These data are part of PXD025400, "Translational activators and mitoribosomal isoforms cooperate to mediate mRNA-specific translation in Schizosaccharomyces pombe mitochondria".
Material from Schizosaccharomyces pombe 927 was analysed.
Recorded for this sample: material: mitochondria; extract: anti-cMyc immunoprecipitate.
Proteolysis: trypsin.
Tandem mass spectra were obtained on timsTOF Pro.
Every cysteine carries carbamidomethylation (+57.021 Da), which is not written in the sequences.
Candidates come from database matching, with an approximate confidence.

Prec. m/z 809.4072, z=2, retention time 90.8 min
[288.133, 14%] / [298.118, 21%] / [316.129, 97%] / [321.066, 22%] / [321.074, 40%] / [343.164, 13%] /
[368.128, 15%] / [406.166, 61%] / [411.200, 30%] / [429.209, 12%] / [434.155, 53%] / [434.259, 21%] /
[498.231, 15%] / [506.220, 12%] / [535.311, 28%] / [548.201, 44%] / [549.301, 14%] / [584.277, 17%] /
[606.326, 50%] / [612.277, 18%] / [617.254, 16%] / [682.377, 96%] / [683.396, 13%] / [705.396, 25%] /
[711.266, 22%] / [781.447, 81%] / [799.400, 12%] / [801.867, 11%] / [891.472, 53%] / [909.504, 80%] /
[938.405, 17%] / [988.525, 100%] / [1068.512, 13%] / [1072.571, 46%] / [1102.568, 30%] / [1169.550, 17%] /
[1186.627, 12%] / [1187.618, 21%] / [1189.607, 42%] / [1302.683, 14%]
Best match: EWLSNPWVGFASPK [0.99]
Elemental formula: C78H108N18O20
Mass error: +0.7 ppm
Share of listed intensity explained: 41%
Bond coverage: 8 of 13
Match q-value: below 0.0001
Observed mass: 1616.800 Da
Peak assignments:
- 549.301: y5
- 606.326: y6
- 705.396: y7
- 891.472: y8
- 988.525: y9
- 1102.568: y10
- 1189.607: y11
- 1302.683: y12
- 316.129: b2
- 429.209: b3
- 298.118: b2-H2O
- 411.200: b3-H2O
- 498.231: b4-H2O
- 612.277: b5-H2O
- 288.133: a2